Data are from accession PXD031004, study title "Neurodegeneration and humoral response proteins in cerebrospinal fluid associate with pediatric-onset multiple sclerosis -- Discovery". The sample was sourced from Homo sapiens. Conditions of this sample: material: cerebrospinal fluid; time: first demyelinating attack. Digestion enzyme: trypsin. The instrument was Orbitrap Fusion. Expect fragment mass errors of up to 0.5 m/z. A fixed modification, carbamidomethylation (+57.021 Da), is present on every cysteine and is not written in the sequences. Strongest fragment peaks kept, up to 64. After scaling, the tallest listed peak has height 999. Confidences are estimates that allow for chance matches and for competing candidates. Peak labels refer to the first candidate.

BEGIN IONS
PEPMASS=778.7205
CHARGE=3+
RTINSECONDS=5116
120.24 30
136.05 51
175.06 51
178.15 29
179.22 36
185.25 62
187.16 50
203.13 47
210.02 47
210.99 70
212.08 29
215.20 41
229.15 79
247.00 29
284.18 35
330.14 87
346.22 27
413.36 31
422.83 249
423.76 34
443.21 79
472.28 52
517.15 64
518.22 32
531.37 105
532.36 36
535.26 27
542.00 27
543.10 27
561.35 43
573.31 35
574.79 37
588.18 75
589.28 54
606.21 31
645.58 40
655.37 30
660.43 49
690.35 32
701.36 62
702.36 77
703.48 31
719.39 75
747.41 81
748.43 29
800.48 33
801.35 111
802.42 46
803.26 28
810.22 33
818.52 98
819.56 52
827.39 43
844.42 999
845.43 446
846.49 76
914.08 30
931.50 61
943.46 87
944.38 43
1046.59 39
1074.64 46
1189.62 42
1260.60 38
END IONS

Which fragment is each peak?
y1 = 175.06; y4 = 531.37; y5 = 660.43; y6 = 747.41; y7 = 844.42; y7(2+) = 422.83; y8 = 943.46; y8(2+) = 472.28; y10 = 1189.62; b2 = 187.16; b5 = 535.26; b6 = 606.21; b7 = 719.39; b8 = 818.52; b9 = 931.50; b10 = 1046.59; b11(2+) = 573.31; b12 = 1260.60; y7-NH3 = 827.39; b7-H2O = 701.36; b8-NH3 = 801.35; imm. Y = 136.05; y4 isotope = 532.36; y6 isotope = 748.43; b8-NH3 isotope = 802.42; b8 isotope = 819.56; y7 isotope = 845.43; y8 isotope = 944.38

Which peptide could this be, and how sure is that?
EGANYALVIDVDMVPSEGLWR 99%

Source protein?
Beta-1,4-glucuronyltransferase 1 (B4GAT1, O43505), residues 218 to 238.

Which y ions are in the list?
y1, y4, y5, y6, y7, y8 and y10.

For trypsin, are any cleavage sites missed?
Missed sites: 0.

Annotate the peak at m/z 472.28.
The ion y8(2+) gives the peak at m/z 472.28; it corresponds to the last 8 residues (VPSEGLWR), charge 2+.